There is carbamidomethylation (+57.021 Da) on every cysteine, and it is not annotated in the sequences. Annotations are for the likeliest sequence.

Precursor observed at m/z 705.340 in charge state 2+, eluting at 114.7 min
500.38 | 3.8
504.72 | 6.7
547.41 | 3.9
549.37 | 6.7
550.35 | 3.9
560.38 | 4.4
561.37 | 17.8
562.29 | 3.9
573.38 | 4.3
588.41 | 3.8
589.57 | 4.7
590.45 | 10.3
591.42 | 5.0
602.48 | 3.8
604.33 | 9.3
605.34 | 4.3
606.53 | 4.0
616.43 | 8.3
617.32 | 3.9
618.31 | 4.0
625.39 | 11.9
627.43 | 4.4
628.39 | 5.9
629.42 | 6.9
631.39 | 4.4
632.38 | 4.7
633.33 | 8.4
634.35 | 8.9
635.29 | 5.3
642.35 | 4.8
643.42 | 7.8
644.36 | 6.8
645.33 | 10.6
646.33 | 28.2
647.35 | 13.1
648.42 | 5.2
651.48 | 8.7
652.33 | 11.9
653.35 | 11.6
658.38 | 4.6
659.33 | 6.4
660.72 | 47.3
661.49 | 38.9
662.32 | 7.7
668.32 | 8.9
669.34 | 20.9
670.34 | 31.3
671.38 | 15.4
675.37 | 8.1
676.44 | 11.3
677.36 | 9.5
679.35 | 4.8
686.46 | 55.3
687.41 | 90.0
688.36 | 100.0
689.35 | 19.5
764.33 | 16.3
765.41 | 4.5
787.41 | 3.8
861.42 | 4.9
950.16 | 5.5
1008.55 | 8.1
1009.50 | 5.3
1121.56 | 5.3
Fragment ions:
- 549.37: y5
- 764.33: y7 +SQ
- 646.33: b5
- 861.42: b7 +SQ
- 1008.55: b8 +F
- 1121.56: b9 +L
- 628.39: b5-H2O
- 618.31: a5
- 647.35: b5 isotope
- 765.41: y7 isotope
- 1009.50: b8 isotope
Proposed peptide: QM(+15.99)EQISQFLQAA (fair)

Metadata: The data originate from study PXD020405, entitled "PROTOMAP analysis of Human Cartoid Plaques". The sample under study is from Homo sapiens. Experimental condition: material: carotid atherosclerotic plaque tissue; clinical group: carotid atherosclerosis; method: SDS-PAGE in-gel tryptic digest, label-free LC-MS/MS; fraction: gel band 20. Protein digestion was performed with trypsin. Peptides were fragmented with CID. Fragment tolerance: 0.5 m/z.